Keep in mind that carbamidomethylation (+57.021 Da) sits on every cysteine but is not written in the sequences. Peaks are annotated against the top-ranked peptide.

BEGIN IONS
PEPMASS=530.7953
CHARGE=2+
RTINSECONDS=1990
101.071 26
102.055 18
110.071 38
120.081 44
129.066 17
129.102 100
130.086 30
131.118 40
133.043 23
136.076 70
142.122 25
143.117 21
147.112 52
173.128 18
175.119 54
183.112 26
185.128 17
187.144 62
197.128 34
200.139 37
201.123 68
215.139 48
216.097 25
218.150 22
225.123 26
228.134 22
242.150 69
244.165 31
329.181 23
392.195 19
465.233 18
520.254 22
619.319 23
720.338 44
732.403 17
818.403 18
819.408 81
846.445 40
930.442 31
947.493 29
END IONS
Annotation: imm Q 101.071, y1-H2O+ 129.102, y1-NH3+ 130.086, y1+ 147.112, a2+ 187.144, b2-H2O+ 197.128, b2+ 215.139, b3+ 329.181, y3+ 392.195, y4+ 520.254, y5+ 619.319, y6+ 732.403, y7+ 846.445, y8+ 947.493
Suggested sequence: ITNLVQNMK - 0.99
Modified residues: none
Chemical formula: C45H81N13O14S
Theoretical neutral mass: 1059.5747 Da
Mass error: +1.3 ppm
Share of listed intensity explained: 37%
Order not shown by the fragments: N7-M8

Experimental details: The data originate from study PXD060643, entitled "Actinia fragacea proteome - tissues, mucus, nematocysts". Sample origin: Actinia fragacea. Sample details: material: nematocysts; extract: SDT buffer protein extract, trypsin digest. The peptides result from digestion with trypsin. Data acquired on Q Exactive HF.